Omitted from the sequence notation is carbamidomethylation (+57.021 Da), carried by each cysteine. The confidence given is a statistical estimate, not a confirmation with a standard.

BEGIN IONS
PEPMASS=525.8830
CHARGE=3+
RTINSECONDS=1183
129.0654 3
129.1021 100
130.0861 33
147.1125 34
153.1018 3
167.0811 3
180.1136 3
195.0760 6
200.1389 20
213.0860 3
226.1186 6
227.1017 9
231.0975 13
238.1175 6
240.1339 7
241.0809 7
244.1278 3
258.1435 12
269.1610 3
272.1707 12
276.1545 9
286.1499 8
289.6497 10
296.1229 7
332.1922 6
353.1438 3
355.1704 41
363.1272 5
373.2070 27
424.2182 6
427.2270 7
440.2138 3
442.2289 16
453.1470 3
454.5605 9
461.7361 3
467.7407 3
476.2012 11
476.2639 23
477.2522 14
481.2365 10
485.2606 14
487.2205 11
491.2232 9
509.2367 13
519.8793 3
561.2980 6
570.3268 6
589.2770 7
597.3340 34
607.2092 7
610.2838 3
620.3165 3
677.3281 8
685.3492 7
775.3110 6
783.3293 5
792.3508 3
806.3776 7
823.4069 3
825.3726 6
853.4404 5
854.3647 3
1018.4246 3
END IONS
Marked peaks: 147.11 -> y1 +K, 276.15 -> y2 +E, 373.21 -> y3 +P, 783.33 -> y6 +DKS(ph), 854.36 -> y7 +A, 129.10 -> y1-H2O, 130.09 -> y1-NH3, 258.14 -> y2-H2O, 442.23 -> y4-H3PO4, 570.33 -> y5-H3PO4, 685.35 -> y6-H3PO4, 853.44 -> y8-H3PO4, 427.23 -> y8-H3PO4++, 610.28 -> y11-H3PO4++, 241.08 -> b2-H2O, 440.21 -> b4-H2O, 607.21 -> b5-H2O, 1018.42 -> b9-H2O, 231.10 -> a2, 519.88 -> precursor-H2O+++
First choice: EEAKS(ph)PADKS(ph)PEK (prob. 0.99)
Modifications: phosphorylation on S5 and phosphorylation on S10; Theoretical neutral mass: 1574.6267 Da; Precursor mass error: +0.3 ppm; Intensity explained: 44%; Backbone bonds with an ion: 5 of 12

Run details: Species listed for the study: Macaca mulatta and Rattus norvegicus. The protease used was trypsin. What were the spectra measured on? Q Exactive.